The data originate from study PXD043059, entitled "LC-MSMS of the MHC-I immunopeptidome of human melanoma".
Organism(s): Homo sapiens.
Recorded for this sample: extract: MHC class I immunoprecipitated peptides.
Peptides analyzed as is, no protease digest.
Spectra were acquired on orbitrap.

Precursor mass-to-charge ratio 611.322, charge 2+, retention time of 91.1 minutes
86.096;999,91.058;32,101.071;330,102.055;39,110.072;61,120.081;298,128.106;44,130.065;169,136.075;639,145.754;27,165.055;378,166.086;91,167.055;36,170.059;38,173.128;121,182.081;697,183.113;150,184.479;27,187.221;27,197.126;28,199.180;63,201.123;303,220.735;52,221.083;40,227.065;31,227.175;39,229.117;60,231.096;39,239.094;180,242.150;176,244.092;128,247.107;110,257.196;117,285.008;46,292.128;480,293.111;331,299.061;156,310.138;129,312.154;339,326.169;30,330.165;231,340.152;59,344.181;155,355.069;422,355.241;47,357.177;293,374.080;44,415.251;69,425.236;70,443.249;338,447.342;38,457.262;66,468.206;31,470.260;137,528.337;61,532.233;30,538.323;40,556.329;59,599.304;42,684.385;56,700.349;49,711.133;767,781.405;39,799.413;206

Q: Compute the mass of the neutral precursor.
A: The value is 1220.629 Da, the product of (m/z − 1.00728) and 2.

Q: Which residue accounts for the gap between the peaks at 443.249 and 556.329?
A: Gap: 113.080 | Match: leucine or isoleucine (L/I) | Residue mass: 113.084

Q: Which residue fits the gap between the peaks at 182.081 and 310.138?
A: It works out to 128.057, which fits glutamine (Q) (residue mass 128.059).

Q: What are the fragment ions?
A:
86.096 Imm-L/I
101.071 Imm-Q
102.055 Imm-E
136.075 Imm-Y
173.128 a2
182.081 y1
183.113 b2-H2O
199.180 IL-CO internal
201.123 b2
227.175 IL internal
229.117 DI internal
231.096 TE internal
242.150 LQ internal
244.092 QD internal
292.128 y2-H2O
293.111 y2-NH3
310.138 y2
312.154 b3-H2O
326.169 TEI-H2O internal
330.165 b3
344.181 TEI internal
357.177 LQD internal
415.251 a4
425.236 b4-H2O
443.249 b4
457.262 TEIL internal
470.260 ILQD internal
528.337 a5
538.323 b5-H2O
556.329 b5
684.385 b6
781.405 b7-H2O
799.413 b7

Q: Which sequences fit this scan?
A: VTEILQDIQY (almost certain, 99%)

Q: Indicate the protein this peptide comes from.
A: Carbonic anhydrase-related protein (CA8, P35219), residues 182 to 191.

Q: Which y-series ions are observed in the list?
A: y1 and y2.

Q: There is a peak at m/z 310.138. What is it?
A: Peak at m/z 310.138, assigned y2: the last 2 residues (QY), charge 1+.